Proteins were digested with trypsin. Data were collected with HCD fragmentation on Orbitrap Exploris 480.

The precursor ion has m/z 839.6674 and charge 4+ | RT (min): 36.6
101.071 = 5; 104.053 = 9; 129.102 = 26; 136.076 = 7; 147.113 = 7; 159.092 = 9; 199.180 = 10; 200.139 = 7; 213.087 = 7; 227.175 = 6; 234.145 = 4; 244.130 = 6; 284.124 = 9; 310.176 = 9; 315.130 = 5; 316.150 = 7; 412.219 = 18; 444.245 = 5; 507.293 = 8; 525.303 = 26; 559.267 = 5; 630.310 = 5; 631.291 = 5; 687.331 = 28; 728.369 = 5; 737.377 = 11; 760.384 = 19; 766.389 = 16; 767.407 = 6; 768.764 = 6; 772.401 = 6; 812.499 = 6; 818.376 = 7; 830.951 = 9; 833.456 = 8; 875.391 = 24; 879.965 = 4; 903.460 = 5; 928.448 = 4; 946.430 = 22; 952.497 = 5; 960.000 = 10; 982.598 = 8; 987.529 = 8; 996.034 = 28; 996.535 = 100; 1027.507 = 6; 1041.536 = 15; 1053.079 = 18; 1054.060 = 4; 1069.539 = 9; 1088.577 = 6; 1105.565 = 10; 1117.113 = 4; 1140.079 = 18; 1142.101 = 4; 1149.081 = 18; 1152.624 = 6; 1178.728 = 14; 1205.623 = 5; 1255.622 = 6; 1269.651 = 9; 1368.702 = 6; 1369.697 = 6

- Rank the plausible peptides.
  * LLEEAQKDVWHRWNLYQSIAGMGADKPAE: high

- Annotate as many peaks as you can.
  y7 at 687.331 | y9 at 875.391 | y10 at 946.430 | b18-H2O²⁺ at 1140.079 | internal ADKP at 412.219 | b18²⁺ at 1149.081 | b18³⁺ at 766.389 | b16²⁺ at 1041.536 | b17³⁺ at 737.377 | b17²⁺ at 1105.565 | b15²⁺ at 960.000 | a2 at 199.180 | immonium W at 159.092 | b21²⁺ at 1269.651 | immonium M at 104.053 | y3 at 316.150 | immonium Y at 136.076 | y8 at 818.376 | b2 at 227.175 | y6 at 630.310 | y4 at 444.245 | immonium Q at 101.071 | y5 at 559.267 | b14²⁺ at 903.460 | b19²⁺ at 1205.623

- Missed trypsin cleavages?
  Total missed: 2 (after K7 and R12).

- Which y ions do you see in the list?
  y3, y4, y5, y6, y7, y8, y9 and y10.

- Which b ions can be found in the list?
  b2, b14, b15, b16, b17, b18, b19 and b21.

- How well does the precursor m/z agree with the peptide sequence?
  m/z calculated: 839.6687. Resulting error: -1.5 ppm.